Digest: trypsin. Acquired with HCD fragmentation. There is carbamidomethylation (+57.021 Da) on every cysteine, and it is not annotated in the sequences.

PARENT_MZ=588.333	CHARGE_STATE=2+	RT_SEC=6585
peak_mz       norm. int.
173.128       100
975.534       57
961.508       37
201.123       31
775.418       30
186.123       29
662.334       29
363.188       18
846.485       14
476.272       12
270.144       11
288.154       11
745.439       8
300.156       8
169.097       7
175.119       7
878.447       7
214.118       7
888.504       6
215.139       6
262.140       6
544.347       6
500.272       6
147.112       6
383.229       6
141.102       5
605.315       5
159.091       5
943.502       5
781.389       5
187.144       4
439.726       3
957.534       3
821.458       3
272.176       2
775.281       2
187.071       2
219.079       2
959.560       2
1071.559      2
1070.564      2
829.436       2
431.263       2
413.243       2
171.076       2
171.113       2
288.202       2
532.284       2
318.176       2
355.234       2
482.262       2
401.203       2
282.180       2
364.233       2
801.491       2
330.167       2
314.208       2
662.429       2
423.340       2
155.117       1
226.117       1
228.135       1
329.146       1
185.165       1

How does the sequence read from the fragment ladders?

The precursor m/z of 588.333 at charge 2+ translates to a neutral mass of 1174.651 Da.

y ions in order from the C-terminus, measured from water plus a proton (19.018):
y1 147.112: +128.094 = K
y2 262.140: +115.028 = D
y3 363.188: +101.048 = T
y4 476.272: +113.084 = L/I
y5 605.315: +129.043 = E
y6 662.334: +57.019 = G
y7 775.418: +113.084 = L/I
y8 888.504: +113.086 = L/I
y9 975.534: +87.030 = S
Last y ion to whole peptide (MH+): 200.12 = a gap, perhaps L/I + S, or T + V

Series: b; read from: N-terminus; start: a proton (1.007):
b2 201.123: +200.116 = a gap, perhaps L/I + S, or T + V
b3 288.154: +87.031 = S

The steps fix (200.116 Da)SLLGELTDK, where a mass stands for residues that they leave open. Mass does not tell L from I, so L stands for either.

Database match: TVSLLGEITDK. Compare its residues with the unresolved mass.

The gap of 200.116 is TV, calculated 200.116.
Calculated mass 1174.645 Da; observed 1174.651 Da.

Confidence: fairly confident, 90%
Labelled peaks:
  147.112 y1
  171.113 int LG
  173.128 a2
  187.071 int GE
  187.144 int IT-CO
  201.123 b2
  215.139 int IT
  262.140 y2
  270.144 b3-H2O
  288.154 b3
  300.156 int LGE
  314.208 int SLL
  330.167 int ITD
  363.188 y3
  383.229 b4-H2O
  401.203 int GEIT
  476.272 y4
  605.315 y5
  662.334 y6
  775.418 y7
  888.504 y8
  975.534 y9
Likely co-fragmented peptide: NVDTGTWLLR (2+), giving y1 175.119, b2 214.118, y2 288.202, b3 329.146, y6 745.439, y7 846.485, y8 961.508